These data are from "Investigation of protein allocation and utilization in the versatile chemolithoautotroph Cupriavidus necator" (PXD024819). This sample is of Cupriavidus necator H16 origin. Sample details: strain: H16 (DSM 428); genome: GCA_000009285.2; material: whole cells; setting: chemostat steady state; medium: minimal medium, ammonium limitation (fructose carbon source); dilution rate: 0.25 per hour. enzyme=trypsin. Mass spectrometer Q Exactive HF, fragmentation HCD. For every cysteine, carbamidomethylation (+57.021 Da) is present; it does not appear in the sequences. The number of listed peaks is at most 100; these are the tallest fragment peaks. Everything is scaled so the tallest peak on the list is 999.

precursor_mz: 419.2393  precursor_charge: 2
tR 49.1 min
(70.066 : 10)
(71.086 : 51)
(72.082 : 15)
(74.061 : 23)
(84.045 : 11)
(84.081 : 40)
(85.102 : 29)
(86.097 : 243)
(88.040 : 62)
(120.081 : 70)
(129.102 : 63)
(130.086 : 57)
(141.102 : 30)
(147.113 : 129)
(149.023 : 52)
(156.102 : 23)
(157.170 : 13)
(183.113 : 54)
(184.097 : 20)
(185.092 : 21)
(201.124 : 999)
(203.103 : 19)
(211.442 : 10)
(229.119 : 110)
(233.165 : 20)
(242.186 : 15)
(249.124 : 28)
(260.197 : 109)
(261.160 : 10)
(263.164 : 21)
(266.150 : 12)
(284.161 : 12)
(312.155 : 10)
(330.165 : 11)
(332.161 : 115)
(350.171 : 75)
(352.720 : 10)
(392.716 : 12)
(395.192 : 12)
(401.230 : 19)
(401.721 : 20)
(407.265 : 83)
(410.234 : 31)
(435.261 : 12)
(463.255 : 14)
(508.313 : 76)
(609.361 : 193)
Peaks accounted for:
147.113 y1
260.197 y2
407.265 y3
508.313 y4
609.361 y5
229.119 b2
330.165 b3
129.102 y1-H2O
130.086 y1-NH3
242.186 y2-H2O
352.720 y6-H2O(2+)
312.155 b3-H2O
88.040 a1
201.124 a2
410.234 precursor-H2O(2+)
185.092 int. TT-H2O
203.103 int. TT
233.165 int. FL-CO
249.124 int. TF
261.160 int. FL
332.161 int. TTF-H2O
350.171 int. TTF
463.255 int. LTTF
74.061 imm T
84.081 imm K-NH3
86.097 imm L/I
120.081 imm F
Best hit: DLTTFLK
Posterior probability: 0.99
Molecular formula: C39H64N8O12
Share of listed intensity explained: 86%
Cleavages seen: 5 of 6
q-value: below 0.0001
Taxon: Cupriavidus necator
Observed mass: 836.464 Da
Order taken from the database: D1-L2